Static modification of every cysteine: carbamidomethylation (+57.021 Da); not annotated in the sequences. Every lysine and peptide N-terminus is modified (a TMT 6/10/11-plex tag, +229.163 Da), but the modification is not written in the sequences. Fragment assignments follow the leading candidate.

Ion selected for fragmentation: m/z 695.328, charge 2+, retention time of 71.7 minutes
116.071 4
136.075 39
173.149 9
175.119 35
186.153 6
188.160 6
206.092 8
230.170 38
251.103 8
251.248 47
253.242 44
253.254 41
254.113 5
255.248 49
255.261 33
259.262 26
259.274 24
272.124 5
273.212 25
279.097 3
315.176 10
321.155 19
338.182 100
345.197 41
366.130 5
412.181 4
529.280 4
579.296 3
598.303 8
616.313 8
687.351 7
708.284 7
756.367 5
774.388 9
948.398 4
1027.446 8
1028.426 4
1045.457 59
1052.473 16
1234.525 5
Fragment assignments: {"y1": 175.119, "y2": 338.182, "y8": 948.398, "y9": 1045.457, "b1": 345.197, "b3": 529.280, "b4": 616.313, "b5": 687.351, "b6": 774.388, "b8": 1052.473, "y2-NH3": 321.155, "y9-H2O": 1027.446, "y9-NH3": 1028.426, "b4-H2O": 598.303, "b6-H2O": 756.367, "internal SY": 251.103, "internal PSS-H2O": 254.113, "internal PSS": 272.124, "internal YD": 279.097, "internal SYD": 366.130, "Y immonium": 136.075, "tag ion": 230.170}
Possible identities:
  DPSSASYDYR (confident, 99%)
Chemical formula: C57[13C]4H89N14[15N]O22
Intensity explained: 55%
Bond coverage: 8 of 9
Protein match: Ion transport domain-containing protein (MGAL_10B009015, A0A8B6GIP7)
Location: 1103-1112
Taxon: Mytilus galloprovincialis
Neutral mass: 1388.641 Da
Residues whose order the peaks leave open: Y7-D8

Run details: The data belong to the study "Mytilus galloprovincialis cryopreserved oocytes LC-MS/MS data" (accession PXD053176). The sample analysed here came from Mytilus galloprovincialis. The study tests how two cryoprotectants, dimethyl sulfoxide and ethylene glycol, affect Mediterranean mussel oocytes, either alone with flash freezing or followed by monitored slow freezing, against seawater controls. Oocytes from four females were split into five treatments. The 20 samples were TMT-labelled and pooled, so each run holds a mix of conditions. Sample details: material: oocytes; multiplexed conditions: seawater control, DMSO 1.5 M, ethylene glycol 1.5 M, each cryoprotectant with flash freezing or monitored slow freezing; fraction: 2. Protease used: trypsin. Measured on LTQ Orbitrap Elite.